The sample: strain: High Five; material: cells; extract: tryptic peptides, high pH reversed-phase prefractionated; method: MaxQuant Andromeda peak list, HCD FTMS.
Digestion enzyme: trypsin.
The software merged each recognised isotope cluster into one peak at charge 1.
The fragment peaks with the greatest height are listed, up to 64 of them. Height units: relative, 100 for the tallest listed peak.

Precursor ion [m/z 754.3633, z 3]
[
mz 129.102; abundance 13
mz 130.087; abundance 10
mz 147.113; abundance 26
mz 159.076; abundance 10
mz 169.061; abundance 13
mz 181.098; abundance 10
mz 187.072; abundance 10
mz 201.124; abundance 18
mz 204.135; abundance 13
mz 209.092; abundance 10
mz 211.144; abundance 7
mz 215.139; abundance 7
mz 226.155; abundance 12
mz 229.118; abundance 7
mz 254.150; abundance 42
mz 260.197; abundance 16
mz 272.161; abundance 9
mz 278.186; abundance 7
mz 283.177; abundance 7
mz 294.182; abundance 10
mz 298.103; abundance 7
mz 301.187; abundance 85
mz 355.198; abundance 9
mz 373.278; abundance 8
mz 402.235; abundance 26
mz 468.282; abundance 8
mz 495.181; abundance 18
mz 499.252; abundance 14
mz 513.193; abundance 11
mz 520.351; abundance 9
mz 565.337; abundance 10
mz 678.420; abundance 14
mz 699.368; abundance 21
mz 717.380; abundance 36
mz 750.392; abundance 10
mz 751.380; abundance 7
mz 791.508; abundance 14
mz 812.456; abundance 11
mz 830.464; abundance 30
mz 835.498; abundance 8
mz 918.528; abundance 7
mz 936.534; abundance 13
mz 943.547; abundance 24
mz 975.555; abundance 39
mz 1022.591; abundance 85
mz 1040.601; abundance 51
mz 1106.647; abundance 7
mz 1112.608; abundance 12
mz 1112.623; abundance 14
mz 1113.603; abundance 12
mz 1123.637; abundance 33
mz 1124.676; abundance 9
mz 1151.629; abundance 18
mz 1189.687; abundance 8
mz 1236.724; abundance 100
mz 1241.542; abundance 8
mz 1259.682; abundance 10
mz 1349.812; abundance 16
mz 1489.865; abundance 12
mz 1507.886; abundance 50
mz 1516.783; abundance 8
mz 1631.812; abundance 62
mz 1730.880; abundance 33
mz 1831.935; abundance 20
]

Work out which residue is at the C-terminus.
That is lysine (K).

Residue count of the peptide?
Its length is 20 residues.

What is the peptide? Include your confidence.
EGENTVDQEFHGLDMSVLLK [99%]

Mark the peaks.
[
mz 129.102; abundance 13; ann y1-H2O
mz 130.087; abundance 10; ann y1-NH3
mz 147.113; abundance 26; ann y1
mz 159.076; abundance 10; ann a2
mz 169.061; abundance 13; ann b2-H2O
mz 181.098; abundance 10; ann unknown
mz 187.072; abundance 10; ann b2
mz 201.124; abundance 18; ann unknown
mz 204.135; abundance 13; ann unknown
mz 209.092; abundance 10; ann unknown
mz 211.144; abundance 7; ann unknown
mz 215.139; abundance 7; ann unknown
mz 226.155; abundance 12; ann unknown
mz 229.118; abundance 7; ann unknown
mz 254.150; abundance 42; ann unknown
mz 260.197; abundance 16; ann y2
mz 272.161; abundance 9; ann unknown
mz 278.186; abundance 7; ann unknown
mz 283.177; abundance 7; ann unknown
mz 294.182; abundance 10; ann unknown
mz 298.103; abundance 7; ann b3-H2O
mz 301.187; abundance 85; ann unknown
mz 355.198; abundance 9; ann unknown
mz 373.278; abundance 8; ann y3
mz 402.235; abundance 26; ann unknown
mz 468.282; abundance 8; ann unknown
mz 495.181; abundance 18; ann unknown
mz 499.252; abundance 14; ann unknown
mz 513.193; abundance 11; ann b5-H2O
mz 520.351; abundance 9; ann unknown
mz 565.337; abundance 10; ann unknown
mz 678.420; abundance 14; ann unknown
mz 699.368; abundance 21; ann unknown
mz 717.380; abundance 36; ann unknown
mz 750.392; abundance 10; ann unknown
mz 751.380; abundance 7; ann unknown
mz 791.508; abundance 14; ann unknown
mz 812.456; abundance 11; ann unknown
mz 830.464; abundance 30; ann unknown
mz 835.498; abundance 8; ann unknown
mz 918.528; abundance 7; ann y8
mz 936.534; abundance 13; ann unknown
mz 943.547; abundance 24; ann unknown
mz 975.555; abundance 39; ann y9
mz 1022.591; abundance 85; ann unknown
mz 1040.601; abundance 51; ann unknown
mz 1106.647; abundance 7; ann unknown
mz 1112.608; abundance 12; ann y10
mz 1112.623; abundance 14; ann unknown
mz 1113.603; abundance 12; ann y10 isotope
mz 1123.637; abundance 33; ann unknown
mz 1124.676; abundance 9; ann unknown
mz 1151.629; abundance 18; ann unknown
mz 1189.687; abundance 8; ann unknown
mz 1236.724; abundance 100; ann unknown
mz 1241.542; abundance 8; ann unknown
mz 1259.682; abundance 10; ann y11
mz 1349.812; abundance 16; ann unknown
mz 1489.865; abundance 12; ann unknown
mz 1507.886; abundance 50; ann unknown
mz 1516.783; abundance 8; ann y13
mz 1631.812; abundance 62; ann y14
mz 1730.880; abundance 33; ann y15
mz 1831.935; abundance 20; ann y16
]